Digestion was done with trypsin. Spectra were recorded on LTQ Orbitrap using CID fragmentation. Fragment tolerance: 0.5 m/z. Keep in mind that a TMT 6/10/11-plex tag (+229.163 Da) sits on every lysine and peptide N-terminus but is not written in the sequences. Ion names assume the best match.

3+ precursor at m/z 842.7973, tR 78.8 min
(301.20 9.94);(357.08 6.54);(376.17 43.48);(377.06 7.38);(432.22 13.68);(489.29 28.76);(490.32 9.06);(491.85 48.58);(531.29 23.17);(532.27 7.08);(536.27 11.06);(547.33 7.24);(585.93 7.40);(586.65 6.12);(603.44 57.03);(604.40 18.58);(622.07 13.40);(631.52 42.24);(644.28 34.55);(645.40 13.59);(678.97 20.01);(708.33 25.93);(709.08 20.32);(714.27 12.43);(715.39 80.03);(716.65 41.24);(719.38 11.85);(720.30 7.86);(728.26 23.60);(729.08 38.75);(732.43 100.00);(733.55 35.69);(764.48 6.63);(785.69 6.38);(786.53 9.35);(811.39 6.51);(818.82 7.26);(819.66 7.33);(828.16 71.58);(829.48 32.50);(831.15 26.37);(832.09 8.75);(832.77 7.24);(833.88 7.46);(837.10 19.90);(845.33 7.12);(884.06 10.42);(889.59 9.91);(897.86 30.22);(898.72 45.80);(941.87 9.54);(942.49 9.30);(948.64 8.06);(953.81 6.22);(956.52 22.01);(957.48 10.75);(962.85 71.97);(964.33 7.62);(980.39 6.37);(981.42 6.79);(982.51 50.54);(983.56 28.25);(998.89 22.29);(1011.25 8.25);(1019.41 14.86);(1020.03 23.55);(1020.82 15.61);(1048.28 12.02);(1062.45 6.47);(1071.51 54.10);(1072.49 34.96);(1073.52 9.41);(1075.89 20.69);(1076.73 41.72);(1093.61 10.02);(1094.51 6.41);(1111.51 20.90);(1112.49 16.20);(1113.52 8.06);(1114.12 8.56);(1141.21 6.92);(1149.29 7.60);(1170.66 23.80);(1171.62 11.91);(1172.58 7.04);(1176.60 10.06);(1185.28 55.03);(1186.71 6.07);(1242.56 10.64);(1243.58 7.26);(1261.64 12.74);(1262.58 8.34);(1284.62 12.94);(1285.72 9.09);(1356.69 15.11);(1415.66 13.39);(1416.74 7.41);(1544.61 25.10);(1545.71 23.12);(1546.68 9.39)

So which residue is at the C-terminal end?
That is lysine (K).

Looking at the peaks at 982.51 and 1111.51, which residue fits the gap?
The interval measures 129.00 and matches glutamate (E), residue mass 129.04.

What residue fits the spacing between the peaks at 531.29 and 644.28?
The spacing comes out at 112.99. That corresponds to leucine or isoleucine (L/I), residue mass 113.08.

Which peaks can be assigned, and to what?
- b1+, 301.20
- y1+, 376.17
- y1+ iso1, 377.06
- b2+, 432.22
- y2+, 489.29
- y2+ iso1, 490.32
- y6++, 491.85
- b3+, 531.29
- b3+ iso1, 532.27
- b9++, 585.93
- y3+, 603.44
- y3+ iso1, 604.40
- b4+, 644.28
- b4+ iso1, 645.40
- y9++, 678.97
- b11++, 708.33
- b5+, 715.39
- y10-H2O++, 719.38
- y10++, 728.26
- y4+, 732.43
- y4+ iso1, 733.55
- y11++, 785.69
- precursor-H2O+++, 837.10
- y5+, 845.33
- b14++, 897.86
- y14++, 941.87
- b7+, 956.52
- b7+ iso1, 957.48
- b15++, 962.85
- y6+, 982.51
- y6+ iso1, 983.56
- y15++, 998.89
- b16++, 1019.41
- y16++, 1048.28
- b8+, 1071.51
- b8+ iso1, 1072.49
- b17++, 1075.89
- y7+, 1111.51
- y7+ iso1, 1112.49
- b9+, 1170.66
- b9+ iso1, 1171.62
- y8+, 1242.56
- y8+ iso1, 1243.58
- b10+, 1284.62
- b10+ iso1, 1285.72
- y9+, 1356.69
- b11+, 1415.66
- b11+ iso1, 1416.74
- b12+, 1544.61
- b12+ iso1, 1545.71

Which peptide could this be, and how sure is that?
AMVLALQDVNMEHLENLK
Match confidence: 99%
Other contenders: none found